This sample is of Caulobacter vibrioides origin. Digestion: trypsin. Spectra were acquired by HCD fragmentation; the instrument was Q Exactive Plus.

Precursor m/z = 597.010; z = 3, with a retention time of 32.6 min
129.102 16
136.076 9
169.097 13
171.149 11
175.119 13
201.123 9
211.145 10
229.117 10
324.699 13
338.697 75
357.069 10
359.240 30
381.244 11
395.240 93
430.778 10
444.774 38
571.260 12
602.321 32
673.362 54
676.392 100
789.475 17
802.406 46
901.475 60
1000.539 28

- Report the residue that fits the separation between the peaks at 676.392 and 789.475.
  The difference is 113.083, which corresponds to leucine or isoleucine (L/I), residue mass 113.084.

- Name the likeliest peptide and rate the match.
  ATLRPHIVVEAGADLAR
ID confidence: very strong, 99%

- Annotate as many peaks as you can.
  y1 175.119, y3 359.240, y6 602.321, y7 673.362, y8 802.406, y9 901.475, y10 1000.539, b6 676.392, b6^2 338.697, b7 789.475, b7^2 395.240, b8^2 444.774, int(VE-CO) 201.123, int(VE) 229.117

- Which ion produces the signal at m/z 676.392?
  The signal at m/z 676.392 is annotated b6: the first 6 residues (ATLRPH), charge 1+.

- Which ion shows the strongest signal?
  What appears at m/z 676.392 is b6, namely the first 6 residues (ATLRPH), charge 1+.